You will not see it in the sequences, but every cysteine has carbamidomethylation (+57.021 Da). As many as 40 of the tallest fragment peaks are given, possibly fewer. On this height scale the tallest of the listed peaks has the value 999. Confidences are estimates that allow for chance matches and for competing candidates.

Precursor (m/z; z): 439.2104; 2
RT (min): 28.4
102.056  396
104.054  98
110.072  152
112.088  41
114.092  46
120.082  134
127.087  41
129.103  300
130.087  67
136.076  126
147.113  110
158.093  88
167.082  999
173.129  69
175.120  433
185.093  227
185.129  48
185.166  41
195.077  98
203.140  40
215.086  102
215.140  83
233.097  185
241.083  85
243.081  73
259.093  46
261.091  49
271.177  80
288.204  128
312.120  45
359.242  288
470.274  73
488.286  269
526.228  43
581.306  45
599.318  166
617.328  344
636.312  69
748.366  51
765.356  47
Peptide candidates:
* EMEEALR, 99%
PTMs: none
Theoretical neutral mass: 876.4011 Da
Explained intensity: 50%
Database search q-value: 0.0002
Peaks accounted for: 175.120 = y1; 288.204 = y2; 359.242 = y3; 488.286 = y4; 617.328 = y5; 748.366 = y6; 261.091 = b2; 158.093 = y1-NH3; 271.177 = y2-NH3; 470.274 = y4-H2O; 599.318 = y5-H2O; 243.081 = b2-H2O; 102.056 = a1; 233.097 = a2; 185.129 = int. AL; 241.083 = int. EE-H2O; 259.093 = int. EE; 104.054 = Imm-M; 112.088 = Imm-R-NH3

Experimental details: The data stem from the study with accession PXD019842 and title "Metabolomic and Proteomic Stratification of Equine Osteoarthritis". Source species: Equus caballus. Experimental condition: material: synovial fluid; extract: ProteoMiner depleted. The protein sample was treated with trypsin for digestion. Acquired on Q Exactive.